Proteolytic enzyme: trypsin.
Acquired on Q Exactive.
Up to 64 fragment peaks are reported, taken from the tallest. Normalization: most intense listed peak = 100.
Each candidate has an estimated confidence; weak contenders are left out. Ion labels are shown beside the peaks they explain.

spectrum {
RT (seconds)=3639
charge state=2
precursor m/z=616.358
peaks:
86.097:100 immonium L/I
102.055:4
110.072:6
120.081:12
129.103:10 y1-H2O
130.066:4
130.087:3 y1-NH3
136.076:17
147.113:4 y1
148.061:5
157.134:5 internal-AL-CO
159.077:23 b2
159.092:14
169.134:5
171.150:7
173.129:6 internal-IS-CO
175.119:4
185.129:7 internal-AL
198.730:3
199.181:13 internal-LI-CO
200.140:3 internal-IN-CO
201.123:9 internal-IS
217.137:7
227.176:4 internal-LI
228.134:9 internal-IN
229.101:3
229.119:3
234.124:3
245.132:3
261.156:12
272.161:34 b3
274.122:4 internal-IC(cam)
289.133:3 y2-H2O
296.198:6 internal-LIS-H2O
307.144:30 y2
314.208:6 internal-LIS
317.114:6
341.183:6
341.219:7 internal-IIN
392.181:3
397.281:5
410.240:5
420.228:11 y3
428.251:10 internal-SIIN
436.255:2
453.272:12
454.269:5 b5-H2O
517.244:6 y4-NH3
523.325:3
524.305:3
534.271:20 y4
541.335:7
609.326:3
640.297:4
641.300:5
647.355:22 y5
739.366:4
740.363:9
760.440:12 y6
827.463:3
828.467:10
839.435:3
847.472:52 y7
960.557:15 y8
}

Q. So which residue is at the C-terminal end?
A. K, that is, lysine.

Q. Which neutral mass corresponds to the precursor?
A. With 1.00728 as the proton mass, (m/z − 1.00728) × 2 = 1230.701 Da.

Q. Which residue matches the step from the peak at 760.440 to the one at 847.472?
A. The gap is 87.032, which matches serine (S), residue mass 87.032.

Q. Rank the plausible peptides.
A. SALISIINIC(cam)K
Assignment confidence: 99%

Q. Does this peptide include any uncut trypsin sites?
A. No, none.

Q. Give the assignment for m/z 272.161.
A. You are looking at b3 at m/z 272.161, which corresponds to the first 3 residues (SAL), charge 1+.